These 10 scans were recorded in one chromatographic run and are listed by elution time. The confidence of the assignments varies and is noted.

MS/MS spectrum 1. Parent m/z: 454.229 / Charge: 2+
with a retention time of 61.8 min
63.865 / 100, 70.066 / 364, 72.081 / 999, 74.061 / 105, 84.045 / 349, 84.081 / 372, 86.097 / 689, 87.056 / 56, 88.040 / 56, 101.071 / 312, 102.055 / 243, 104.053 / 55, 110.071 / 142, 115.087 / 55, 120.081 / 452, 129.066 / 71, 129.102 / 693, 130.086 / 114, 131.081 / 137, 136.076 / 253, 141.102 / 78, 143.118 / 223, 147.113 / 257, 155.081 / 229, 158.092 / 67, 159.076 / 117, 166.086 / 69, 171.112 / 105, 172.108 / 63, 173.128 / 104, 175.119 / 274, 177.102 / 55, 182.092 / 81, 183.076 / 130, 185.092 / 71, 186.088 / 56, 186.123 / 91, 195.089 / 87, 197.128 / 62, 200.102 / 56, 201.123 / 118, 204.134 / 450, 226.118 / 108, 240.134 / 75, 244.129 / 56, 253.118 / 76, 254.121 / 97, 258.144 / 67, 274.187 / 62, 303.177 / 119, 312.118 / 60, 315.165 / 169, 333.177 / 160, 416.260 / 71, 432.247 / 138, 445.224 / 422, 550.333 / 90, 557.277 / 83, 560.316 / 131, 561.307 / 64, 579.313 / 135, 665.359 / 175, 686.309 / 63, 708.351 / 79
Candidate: QAEFVEGK (high)
Intensity explained: 55%
Fragment matches: 72.081 -> Imm-V; 84.045 -> Imm-E-H2O; 84.081 -> Imm-K-NH3; 101.071 -> a1; 102.055 -> Imm-E; 120.081 -> Imm-F; 129.102 -> y1-H2O; 130.086 -> y1-NH3; 147.113 -> y1; 172.108 -> a2; 182.092 -> b2-H2O; 183.076 -> b2-NH3; 186.123 -> y2-H2O; 200.102 -> b2; 204.134 -> y2; 312.118 -> b3-NH3; 315.165 -> y3-H2O; 333.177 -> y3; 432.247 -> y4; 445.224 -> p-H2O^2+; 557.277 -> b5-H2O; 561.307 -> y5-H2O; 579.313 -> y5; 686.309 -> b6-H2O; 708.351 -> y6

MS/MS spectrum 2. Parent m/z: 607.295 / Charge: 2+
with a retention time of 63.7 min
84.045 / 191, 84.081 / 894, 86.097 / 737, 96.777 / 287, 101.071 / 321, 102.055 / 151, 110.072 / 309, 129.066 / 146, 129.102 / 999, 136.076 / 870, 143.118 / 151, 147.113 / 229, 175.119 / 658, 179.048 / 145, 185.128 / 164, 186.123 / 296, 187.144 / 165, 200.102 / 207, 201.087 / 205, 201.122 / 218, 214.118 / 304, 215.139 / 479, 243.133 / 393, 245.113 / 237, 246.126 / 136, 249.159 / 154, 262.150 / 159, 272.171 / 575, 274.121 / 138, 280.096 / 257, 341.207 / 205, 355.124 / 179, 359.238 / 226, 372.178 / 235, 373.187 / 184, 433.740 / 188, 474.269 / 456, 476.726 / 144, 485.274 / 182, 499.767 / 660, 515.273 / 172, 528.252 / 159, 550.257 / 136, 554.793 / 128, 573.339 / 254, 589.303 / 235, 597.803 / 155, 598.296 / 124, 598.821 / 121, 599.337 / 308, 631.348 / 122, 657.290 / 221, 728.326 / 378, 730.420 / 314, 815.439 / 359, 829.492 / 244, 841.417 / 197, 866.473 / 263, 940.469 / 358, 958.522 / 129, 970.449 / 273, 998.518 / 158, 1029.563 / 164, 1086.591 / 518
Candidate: LEELAEHESR with an M+1 precursor (high)
Intensity explained: 28%
Fragment matches: 84.045 -> Imm-E-H2O; 86.097 -> Imm-L/I; 102.055 -> Imm-E; 110.072 -> Imm-H; 175.119 -> y1; 215.139 -> a2; 243.133 -> b2; 262.150 -> y2; 372.178 -> b3; 373.187 -> y3-H2O; 476.726 -> y8-H2O^2+; 528.252 -> y4; 550.257 -> y9^2+; 597.803 -> p-H2O^2+; 657.290 -> y5; 728.326 -> y6; 841.417 -> y7; 970.449 -> y8

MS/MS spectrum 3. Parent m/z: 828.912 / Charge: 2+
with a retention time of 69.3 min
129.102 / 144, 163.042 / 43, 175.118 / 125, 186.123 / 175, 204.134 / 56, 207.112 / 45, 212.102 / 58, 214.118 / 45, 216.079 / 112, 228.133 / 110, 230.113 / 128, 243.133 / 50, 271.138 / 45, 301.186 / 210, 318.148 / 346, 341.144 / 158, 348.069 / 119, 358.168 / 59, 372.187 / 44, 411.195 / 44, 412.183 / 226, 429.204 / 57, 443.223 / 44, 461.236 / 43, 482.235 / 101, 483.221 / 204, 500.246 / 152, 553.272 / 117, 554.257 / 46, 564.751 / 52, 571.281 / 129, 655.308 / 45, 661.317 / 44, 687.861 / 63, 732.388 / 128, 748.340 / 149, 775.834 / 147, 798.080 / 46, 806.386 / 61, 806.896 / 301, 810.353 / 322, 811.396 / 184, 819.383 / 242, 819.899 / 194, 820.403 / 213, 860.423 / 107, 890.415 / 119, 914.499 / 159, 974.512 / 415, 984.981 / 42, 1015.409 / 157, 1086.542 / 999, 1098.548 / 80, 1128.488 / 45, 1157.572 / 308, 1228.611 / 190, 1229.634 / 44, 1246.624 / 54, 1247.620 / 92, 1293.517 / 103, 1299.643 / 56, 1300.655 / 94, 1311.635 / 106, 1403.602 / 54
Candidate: QTQAAAPVAASAEEQK(+57.02) (low); alternatively QTQAAAPVAASAEE(+57.02)QK (very low)
The fragments leave the site open.
Fragment matches under the best match: 186.123 -> y1-H2O; 204.134 -> y1; 212.102 -> b2-H2O; 214.118 -> int(AAA); 230.113 -> b2; 271.138 -> int(QAA); 341.144 -> b3-NH3; 358.168 -> b3; 372.187 -> int(TQAA); 411.195 -> b4-H2O; 412.183 -> b4-NH3; 429.204 -> b4; 443.223 -> y3-H2O; 461.236 -> y3; 482.235 -> b5-H2O; 483.221 -> b5-NH3; 500.246 -> b5; 553.272 -> b6-H2O; 554.257 -> b6-NH3; 571.281 -> b6; 661.317 -> y5; 748.340 -> y6; 819.383 -> y7; 819.899 -> p-H2O^2+; 820.403 -> p-NH3^2+; 890.415 -> y8; 1086.542 -> y10; 1157.572 -> y11; 1228.611 -> y12; 1299.643 -> y13

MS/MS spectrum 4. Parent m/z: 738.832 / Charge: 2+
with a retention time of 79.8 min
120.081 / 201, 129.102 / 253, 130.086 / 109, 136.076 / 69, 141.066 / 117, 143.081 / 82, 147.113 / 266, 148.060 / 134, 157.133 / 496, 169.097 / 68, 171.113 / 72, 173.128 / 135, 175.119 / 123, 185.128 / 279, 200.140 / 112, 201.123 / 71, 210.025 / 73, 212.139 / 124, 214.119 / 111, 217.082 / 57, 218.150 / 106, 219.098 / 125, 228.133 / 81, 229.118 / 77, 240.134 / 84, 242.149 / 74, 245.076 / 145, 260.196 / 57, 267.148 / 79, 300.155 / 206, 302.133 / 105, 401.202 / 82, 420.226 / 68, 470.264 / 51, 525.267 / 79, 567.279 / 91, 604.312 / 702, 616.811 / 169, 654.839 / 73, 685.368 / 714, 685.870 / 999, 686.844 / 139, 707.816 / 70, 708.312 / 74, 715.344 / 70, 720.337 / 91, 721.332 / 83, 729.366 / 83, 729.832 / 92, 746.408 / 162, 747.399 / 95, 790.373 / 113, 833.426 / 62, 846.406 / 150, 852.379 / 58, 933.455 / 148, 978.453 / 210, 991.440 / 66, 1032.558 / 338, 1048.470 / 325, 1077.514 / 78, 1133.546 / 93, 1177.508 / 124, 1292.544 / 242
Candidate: ALDEN(+0.98)SNQPSC(+57.02)LK (high)
Intensity explained: 34%
Fragment matches: 129.102 -> y1-H2O; 130.086 -> y1-NH3; 147.113 -> y1; 157.133 -> a2; 185.128 -> b2; 260.196 -> y2; 300.155 -> b3; 420.226 -> y3; 604.312 -> y5; 715.344 -> y6-NH3; 729.832 -> p-H2O^2+; 846.406 -> y7; 1048.470 -> y9; 1177.508 -> y10; 1292.544 -> y11

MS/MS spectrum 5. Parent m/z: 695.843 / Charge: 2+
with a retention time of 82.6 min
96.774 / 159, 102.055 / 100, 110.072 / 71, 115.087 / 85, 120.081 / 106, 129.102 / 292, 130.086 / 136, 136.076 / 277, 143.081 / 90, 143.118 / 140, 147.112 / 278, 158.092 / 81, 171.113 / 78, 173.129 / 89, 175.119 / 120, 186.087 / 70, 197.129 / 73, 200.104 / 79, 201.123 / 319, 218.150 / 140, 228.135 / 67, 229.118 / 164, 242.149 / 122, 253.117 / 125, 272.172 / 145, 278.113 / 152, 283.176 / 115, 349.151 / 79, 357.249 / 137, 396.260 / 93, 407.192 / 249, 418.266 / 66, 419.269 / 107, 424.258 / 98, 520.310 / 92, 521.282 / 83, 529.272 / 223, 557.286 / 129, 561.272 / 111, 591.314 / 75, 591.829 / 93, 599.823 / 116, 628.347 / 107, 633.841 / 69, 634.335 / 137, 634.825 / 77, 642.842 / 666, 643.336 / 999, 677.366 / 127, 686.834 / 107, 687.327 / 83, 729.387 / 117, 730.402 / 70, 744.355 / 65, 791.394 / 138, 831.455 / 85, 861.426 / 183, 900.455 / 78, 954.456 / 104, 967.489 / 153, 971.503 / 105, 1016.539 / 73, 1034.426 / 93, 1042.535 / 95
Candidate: GGYAAANHEYPLK (high)
Intensity explained: 26%
Fragment matches: 102.055 -> Imm-E; 110.072 -> Imm-H; 129.102 -> y1-H2O; 130.086 -> y1-NH3; 136.076 -> Imm-Y; 147.112 -> y1; 278.113 -> b3; 349.151 -> b4; 357.249 -> y3; 520.310 -> y4; 557.286 -> y10^2+; 686.834 -> p-H2O^2+; 687.327 -> p-NH3^2+; 900.455 -> y7; 954.456 -> y8-NH3; 971.503 -> y8; 1034.426 -> b10; 1042.535 -> y9

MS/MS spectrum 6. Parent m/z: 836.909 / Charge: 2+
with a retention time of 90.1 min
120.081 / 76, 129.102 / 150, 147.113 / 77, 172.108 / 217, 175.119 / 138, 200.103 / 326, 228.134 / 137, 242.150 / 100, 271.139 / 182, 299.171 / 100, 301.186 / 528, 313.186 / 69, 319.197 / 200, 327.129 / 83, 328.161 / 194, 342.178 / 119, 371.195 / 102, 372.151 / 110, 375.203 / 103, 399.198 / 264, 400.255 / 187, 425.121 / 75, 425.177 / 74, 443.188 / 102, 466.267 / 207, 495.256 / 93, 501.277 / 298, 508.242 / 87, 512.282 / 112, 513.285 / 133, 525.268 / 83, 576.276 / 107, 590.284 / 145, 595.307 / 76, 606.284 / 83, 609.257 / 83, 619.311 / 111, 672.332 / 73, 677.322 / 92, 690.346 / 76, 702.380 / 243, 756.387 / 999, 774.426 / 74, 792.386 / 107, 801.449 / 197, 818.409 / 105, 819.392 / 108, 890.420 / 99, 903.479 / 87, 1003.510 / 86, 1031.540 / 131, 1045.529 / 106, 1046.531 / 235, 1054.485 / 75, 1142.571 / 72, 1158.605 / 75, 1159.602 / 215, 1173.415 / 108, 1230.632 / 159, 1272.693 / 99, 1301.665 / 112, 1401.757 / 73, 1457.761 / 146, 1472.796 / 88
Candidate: unidentified

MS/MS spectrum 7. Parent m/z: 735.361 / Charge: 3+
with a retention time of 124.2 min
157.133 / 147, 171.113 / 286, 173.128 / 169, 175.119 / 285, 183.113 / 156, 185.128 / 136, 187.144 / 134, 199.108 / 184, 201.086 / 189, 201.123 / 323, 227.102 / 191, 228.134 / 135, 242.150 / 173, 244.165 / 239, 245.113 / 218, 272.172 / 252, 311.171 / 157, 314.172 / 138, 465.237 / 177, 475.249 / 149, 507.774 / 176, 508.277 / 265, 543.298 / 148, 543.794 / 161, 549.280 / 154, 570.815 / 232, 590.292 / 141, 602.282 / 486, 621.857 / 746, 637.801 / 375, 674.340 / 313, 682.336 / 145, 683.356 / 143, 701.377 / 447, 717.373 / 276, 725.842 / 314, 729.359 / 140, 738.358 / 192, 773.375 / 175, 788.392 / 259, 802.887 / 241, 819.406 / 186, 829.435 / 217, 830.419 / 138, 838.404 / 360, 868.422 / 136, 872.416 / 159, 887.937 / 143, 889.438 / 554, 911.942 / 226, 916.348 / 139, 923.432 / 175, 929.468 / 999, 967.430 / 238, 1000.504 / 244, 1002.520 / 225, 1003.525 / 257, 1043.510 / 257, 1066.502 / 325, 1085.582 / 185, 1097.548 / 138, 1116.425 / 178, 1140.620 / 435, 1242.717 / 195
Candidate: DLEAHGC(+57.02)LAVHAPLEGGAETR with an M+1 precursor (fairly high)
Intensity explained: 26%
Fragment matches: 175.119 -> y1; 201.123 -> a2; 314.172 -> int(LEA); 465.237 -> y9^2+; 590.292 -> y6; 602.282 -> b11^2+; 637.801 -> b12^2+; 819.406 -> y16^2+; 887.937 -> y17^2+; 929.468 -> y9; 967.430 -> b9; 1000.504 -> y10; 1066.502 -> b10

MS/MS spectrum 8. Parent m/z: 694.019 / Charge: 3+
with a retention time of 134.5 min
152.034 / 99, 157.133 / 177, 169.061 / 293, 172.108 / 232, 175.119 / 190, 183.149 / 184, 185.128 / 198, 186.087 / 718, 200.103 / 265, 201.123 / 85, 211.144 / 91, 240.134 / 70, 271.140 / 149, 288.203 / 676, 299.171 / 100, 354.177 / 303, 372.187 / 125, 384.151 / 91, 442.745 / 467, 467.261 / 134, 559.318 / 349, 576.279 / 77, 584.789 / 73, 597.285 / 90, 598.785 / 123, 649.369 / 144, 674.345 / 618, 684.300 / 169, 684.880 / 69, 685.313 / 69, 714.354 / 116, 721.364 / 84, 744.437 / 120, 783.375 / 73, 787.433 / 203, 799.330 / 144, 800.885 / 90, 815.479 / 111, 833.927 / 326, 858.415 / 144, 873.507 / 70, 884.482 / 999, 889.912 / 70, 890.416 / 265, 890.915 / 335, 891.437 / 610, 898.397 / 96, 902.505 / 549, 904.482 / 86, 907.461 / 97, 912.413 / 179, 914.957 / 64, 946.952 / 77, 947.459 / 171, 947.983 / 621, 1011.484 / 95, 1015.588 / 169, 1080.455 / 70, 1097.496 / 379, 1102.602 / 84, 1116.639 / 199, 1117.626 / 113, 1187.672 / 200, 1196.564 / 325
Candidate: GQLDGSRPGNDVPLN(+0.98)GVDLR (high)
Intensity explained: 55%
Fragment matches: 169.061 -> b2-NH3; 175.119 -> y1; 183.149 -> int(PL-CO); 186.087 -> b2; 211.144 -> int(PL); 288.203 -> y2; 299.171 -> b3; 384.151 -> int(PGND); 442.745 -> y8^2+; 559.318 -> y5; 597.285 -> int(PLN(+0.98)GVD); 598.785 -> b12^2+; 674.345 -> y6; 714.354 -> b7; 787.433 -> y7; 833.927 -> y16^2+; 884.482 -> y8; 891.437 -> y17^2+; 947.983 -> y18^2+; 1097.496 -> b11; 1196.564 -> b12

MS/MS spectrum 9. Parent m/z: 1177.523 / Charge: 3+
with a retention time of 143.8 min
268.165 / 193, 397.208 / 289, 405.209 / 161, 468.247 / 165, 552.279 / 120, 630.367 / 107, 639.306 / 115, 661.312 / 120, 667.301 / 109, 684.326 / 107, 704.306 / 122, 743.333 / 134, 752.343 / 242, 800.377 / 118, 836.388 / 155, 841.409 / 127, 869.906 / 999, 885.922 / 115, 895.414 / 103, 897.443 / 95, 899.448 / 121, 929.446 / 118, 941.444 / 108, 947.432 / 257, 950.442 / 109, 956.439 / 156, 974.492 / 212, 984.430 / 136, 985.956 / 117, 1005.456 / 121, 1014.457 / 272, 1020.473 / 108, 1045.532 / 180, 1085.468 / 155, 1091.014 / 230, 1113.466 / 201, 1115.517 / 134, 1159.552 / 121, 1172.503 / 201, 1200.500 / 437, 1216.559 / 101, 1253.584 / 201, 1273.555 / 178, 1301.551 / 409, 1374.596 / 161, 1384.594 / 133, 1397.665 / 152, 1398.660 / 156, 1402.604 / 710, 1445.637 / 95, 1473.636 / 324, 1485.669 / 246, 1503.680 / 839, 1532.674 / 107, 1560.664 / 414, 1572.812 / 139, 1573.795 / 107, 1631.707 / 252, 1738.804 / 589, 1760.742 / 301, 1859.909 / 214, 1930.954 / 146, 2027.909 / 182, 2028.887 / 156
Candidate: SDATTEVKDPATDATPAVEASATTS(+27.99)EDTTSFTER (low); alternatively SDATTEVKDPATDATPAVEAS(+27.99)ATTSEDTTSFTER (very low); alternatively SDATTEVKDPATDATPAVEASATT(+27.99)SEDTTSFTER (very low); alternatively SDATTEVKDPATDATPAVEASAT(+27.99)TSEDTTSFTER (very low)
The fragments leave the site open.
Fragment matches under the best match: 268.165 -> int(PAV); 397.208 -> int(PAVE); 405.209 -> y3; 468.247 -> int(PAVEA); 552.279 -> y4; 639.306 -> y5; 704.306 -> b7; 743.333 -> b15-H2O^2+; 752.343 -> b15^2+; 836.388 -> b17^2+; 841.409 -> y7; 885.922 -> b18^2+; 941.444 -> b19-H2O^2+; 947.432 -> b9; 950.442 -> b19^2+; 956.439 -> y8; 985.956 -> b20^2+; 1005.456 -> y19-H2O^2+; 1014.457 -> y19^2+; 1020.473 -> b21-H2O^2+; 1085.468 -> y9; 1115.517 -> b11; 1200.500 -> y10; 1216.559 -> b12; 1301.551 -> y11; 1384.594 -> y12-H2O; 1402.604 -> y12; 1473.636 -> y13; 1485.669 -> b15-H2O; 1503.680 -> b15; 1560.664 -> y14; 1631.707 -> y15; 1760.742 -> y16; 2027.909 -> y19

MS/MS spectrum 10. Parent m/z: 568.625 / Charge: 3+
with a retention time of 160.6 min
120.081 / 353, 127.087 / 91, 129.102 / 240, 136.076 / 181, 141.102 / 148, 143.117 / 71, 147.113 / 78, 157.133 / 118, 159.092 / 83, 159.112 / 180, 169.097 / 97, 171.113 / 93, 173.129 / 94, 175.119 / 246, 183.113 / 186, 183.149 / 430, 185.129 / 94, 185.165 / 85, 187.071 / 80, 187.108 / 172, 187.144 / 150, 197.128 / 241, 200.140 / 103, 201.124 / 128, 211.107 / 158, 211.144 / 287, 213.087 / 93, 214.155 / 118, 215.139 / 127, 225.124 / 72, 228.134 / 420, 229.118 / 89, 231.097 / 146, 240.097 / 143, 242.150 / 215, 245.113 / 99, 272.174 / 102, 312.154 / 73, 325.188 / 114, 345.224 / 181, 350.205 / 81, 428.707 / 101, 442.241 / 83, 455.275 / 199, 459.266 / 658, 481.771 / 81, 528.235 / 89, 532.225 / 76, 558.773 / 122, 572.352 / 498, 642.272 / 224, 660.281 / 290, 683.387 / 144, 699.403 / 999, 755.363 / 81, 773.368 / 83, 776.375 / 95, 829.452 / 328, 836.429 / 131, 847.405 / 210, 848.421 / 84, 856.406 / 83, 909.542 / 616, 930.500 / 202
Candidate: QLSDTDITEQINGLR with an M+1 precursor (high)
Intensity explained: 31%
Fragment matches: 175.119 -> y1; 214.155 -> a2; 225.124 -> b2-NH3; 242.150 -> b2; 312.154 -> b3-NH3; 345.224 -> y3; 442.241 -> y4-NH3; 459.266 -> y4; 528.235 -> b5-NH3; 572.352 -> y5; 642.272 -> b6-H2O; 660.281 -> b6; 683.387 -> y6-NH3; 755.363 -> b7-H2O; 773.368 -> b7; 829.452 -> y7; 856.406 -> b8-H2O; 930.500 -> y8

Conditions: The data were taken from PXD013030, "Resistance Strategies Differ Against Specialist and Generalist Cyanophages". Sample details: organism: Synechococcus; treatment: cyanophage infection. Peptides were generated by digestion with trypsin. The mass spectrometer used was Q Exactive, with HCD as the fragmentation method.